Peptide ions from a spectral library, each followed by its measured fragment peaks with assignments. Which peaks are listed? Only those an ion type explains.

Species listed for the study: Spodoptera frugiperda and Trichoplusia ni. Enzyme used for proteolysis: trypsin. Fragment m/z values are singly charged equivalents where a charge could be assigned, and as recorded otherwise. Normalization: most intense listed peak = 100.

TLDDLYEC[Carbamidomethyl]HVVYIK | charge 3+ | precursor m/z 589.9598
110.072	10	imm H
129.102	13	y1-H2O+
130.086	14	y1-NH3+
136.076	28	imm Y
147.113	20	y1+
187.144	100	a2+
197.128	2	b2-H2O+
201.123	15	internal LD-CO
203.066	3	internal DD-CO
215.139	11	b2+
229.118	5	internal LD
231.061	8	internal DD
237.136	2	internal HV
249.160	7	internal LY-CO
260.197	8	y2+
263.138	5	internal VY
277.155	5	internal LY
293.113	3	internal YE
298.096	3	internal C[Carbamidomethyl]H
330.167	1	b3+
336.202	2	internal HVV
344.145	12	internal LDD
397.166	4	internal C[Carbamidomethyl]HV
423.258	11	y3+
496.233	3	internal C[Carbamidomethyl]HVV
499.270	1	internal HVVY
522.328	7	y4+
526.208	4	internal EC[Carbamidomethyl]HV
621.399	3	y5+
758.458	3	y6+
918.485	2	y7+
1029.521	2	y8-H2O+
1047.531	7	y8+
1210.594	8	y9+
Est. probability: 0.99

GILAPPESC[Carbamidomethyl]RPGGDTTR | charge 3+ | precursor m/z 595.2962
133.043	2	imm C(cam)
141.102	5	internal AP-CO
143.118	23	a2+
155.081	2	internal PG
157.134	3	internal LA-CO
158.092	3	y1-NH3+
169.097	3	internal AP
171.113	19	b2+
175.119	16	y1+
185.129	2	internal LA
195.113	2	internal PP
199.108	3	internal PE-CO
227.102	2	internal PE
284.197	24	b3+
327.238	2	a4+
355.233	2	b4+
377.215	16	y3+
703.336	9	y7+
706.323	3	y13-H2O++
1106.501	12	y10+
1235.540	6	y11+
1315.571	7	y12-NH3+
1332.594	52	y12+
1412.626	16	y13-NH3+
1429.647	100	y13+
1500.684	20	y14+
1613.767	11	y15+
Est. probability: 0.99

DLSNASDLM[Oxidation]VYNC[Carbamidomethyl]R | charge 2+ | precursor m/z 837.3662
136.076	15	imm Y
158.092	11	y1-NH3+
159.077	6	internal AS
175.119	27	y1+
184.072	12	internal SN-H2O
186.087	18	internal NA
201.123	100	a2+
202.082	31	internal SN
229.118	53	b2+
273.120	22	internal SNA
275.081	16	internal NC[Carbamidomethyl]
298.141	29	b3-H2O+
316.151	13	b3+
318.121	7	y2-NH3+
335.149	17	y2+
388.146	8	internal NASD
412.181	7	b4-H2O+
413.164	5	b4-NH3+
432.163	8	y3-NH3+
449.192	38	y3+
473.232	6	a5+
484.209	7	b5-NH3+
501.232	20	b5+
571.243	5	b6-NH3+
588.265	4	b6+
595.231	5	y4-NH3+
612.255	66	y4+
711.323	48	y5+
794.360	37	y6-CH4SO+
858.363	29	y6+
907.445	43	y7-CH4SO+
971.444	23	y7+
1022.473	31	y8-CH4SO+
1086.471	18	y8+
1109.504	65	y9-CH4SO+
1173.503	35	y9+
1180.541	28	y10-CH4SO+
1244.542	13	y10+
1294.588	11	y11-CH4SO+
1381.618	12	y12-CH4SO+
Est. probability: 0.99

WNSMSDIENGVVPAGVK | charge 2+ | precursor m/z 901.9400
129.103	15	y1-H2O+
130.086	8	y1-NH3+
147.113	15	y1+
159.092	36	imm W
226.119	13	internal PAG
228.134	3	internal AGV
284.102	25	b2-NH3+
301.130	20	b2+
303.203	10	y3+
325.187	14	internal VPAG
370.152	8	b3-H2O+
371.134	6	b3-NH3+
388.161	17	b3+
471.293	100	y5+
570.363	20	y6+
726.452	8	y8+
840.496	10	y9+
969.538	11	y10+
1082.626	6	y11+
1197.649	3	y12+
1284.679	9	y13+
1415.711	3	y14+
1502.759	5	y15+
Est. probability: 0.99

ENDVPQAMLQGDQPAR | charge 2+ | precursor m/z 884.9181
169.097	2	internal PA
175.119	12	y1+
198.123	5	internal PQ-CO
216.098	4	a2+
226.082	23	b2-H2O+
226.118	26	internal PQ
230.077	3	internal ND
244.092	5	b2+
297.156	21	internal PQA
341.109	48	b3-H2O+
343.208	13	y3+
359.119	38	b3+
412.182	6	internal DQPA
428.195	6	internal PQAM
453.255	4	y4-H2O+
454.241	5	y4-NH3+
471.267	30	y4+
643.318	17	y6+
647.811	2	y12-NH3++
754.339	4	b7+
771.373	10	y7+
1015.497	17	y9+
1086.534	25	y10+
1196.591	2	y11-H2O+
1197.573	4	y11-NH3+
1214.589	6	y11+
1294.617	5	y12-NH3+
1311.645	100	y12+
Est. probability: 0.99